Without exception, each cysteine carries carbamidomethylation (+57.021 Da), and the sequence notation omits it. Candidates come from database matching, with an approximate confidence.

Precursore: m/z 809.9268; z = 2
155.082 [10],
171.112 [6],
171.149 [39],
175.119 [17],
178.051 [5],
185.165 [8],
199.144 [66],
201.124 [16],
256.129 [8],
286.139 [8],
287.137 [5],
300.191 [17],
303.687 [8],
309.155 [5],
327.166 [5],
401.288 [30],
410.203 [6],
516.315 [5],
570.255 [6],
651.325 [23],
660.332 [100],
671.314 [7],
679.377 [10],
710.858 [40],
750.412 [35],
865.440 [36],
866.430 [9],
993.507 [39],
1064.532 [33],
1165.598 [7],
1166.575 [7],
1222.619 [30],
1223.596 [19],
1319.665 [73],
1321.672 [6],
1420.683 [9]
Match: VVTPGTAQDAYDLLR
P(correct): 99%
PTMs: none; Theoretical neutral mass: 1617.8362 Da; Precursor error: +1.7 ppm; Intensity explained: 86%; Bonds covered: 12 of 14; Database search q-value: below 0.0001; Taxon: Amycolatopsis mediterranei; Measured neutral mass: 1617.839 Da; Stretches of unproven order: none
Peak identities: 155.082 = int PG; 171.149 = a2; 175.119 = y1; 199.144 = b2; 201.124 = int VT; 256.129 = int TPG; 300.191 = b3; 327.166 = int PGTA; 401.288 = y3; 516.315 = y4; 570.255 = int PGTAQD; 651.325 = y12-H2O^2+; 660.332 = y12^2+; 679.377 = y5; 710.858 = y13^2+; 750.412 = y6; 865.440 = y7; 993.507 = y8; 1064.532 = y9; 1165.598 = y10; 1222.619 = y11; 1319.665 = y12

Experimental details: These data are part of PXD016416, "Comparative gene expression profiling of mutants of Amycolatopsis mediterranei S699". The sample was obtained from Amycolatopsis mediterranei S699. Conditions of this sample: material: cells. The proteins were cleaved with trypsin. MS instrument: Q Exactive.